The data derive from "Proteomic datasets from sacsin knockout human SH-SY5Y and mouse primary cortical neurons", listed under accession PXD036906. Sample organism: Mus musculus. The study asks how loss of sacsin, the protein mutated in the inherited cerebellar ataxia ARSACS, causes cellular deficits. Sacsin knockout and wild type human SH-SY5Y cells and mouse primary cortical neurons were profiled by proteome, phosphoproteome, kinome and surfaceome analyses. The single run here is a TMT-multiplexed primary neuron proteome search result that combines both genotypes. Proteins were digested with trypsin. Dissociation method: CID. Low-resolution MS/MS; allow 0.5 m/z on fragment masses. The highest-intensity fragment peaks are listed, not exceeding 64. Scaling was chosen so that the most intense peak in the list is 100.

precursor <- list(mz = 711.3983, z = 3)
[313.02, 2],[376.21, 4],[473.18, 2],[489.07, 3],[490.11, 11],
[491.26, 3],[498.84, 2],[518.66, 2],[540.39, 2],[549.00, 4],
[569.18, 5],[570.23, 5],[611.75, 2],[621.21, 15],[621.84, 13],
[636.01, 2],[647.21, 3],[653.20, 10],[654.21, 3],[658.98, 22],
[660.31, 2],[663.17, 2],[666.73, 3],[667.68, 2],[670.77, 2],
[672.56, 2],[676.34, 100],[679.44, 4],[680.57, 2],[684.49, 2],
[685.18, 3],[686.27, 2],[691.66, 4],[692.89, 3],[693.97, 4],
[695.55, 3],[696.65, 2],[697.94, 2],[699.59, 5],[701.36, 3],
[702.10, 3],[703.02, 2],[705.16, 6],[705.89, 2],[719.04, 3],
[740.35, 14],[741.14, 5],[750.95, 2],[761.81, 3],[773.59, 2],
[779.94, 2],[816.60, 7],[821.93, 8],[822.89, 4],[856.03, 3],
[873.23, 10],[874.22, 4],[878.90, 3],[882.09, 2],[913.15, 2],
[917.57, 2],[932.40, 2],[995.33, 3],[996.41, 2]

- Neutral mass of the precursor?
  Taking the proton mass 1.00728 off the m/z and then multiplying by 3 gives 2131.173 Da.

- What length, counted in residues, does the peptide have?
  15 residues in total.

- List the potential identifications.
  (tmt)-AGIVPNTITYGYYNK(tmt) [almost certain]

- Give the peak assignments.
  y1 (376.21) | y2 (490.11) | y2 13C (491.26) | y7^2 (569.18) | b4 (570.23) | b10-H2O^2 (621.21) | y3 (653.20) | y3 13C (654.21) | b11^2 (658.98) | y9^2 (676.34) | b12^2 (740.35) | b13^2 (821.93) | y5 (873.23) | y5 13C (874.22) | b8 (995.33) | b8 13C (996.41)

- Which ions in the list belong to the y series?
  y1, y2, y3, y5, y7 and y9.

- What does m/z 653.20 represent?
  You are looking at y3 at m/z 653.20, which corresponds to the last 3 residues (YNK), charge 1+.

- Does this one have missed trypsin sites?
  None were missed.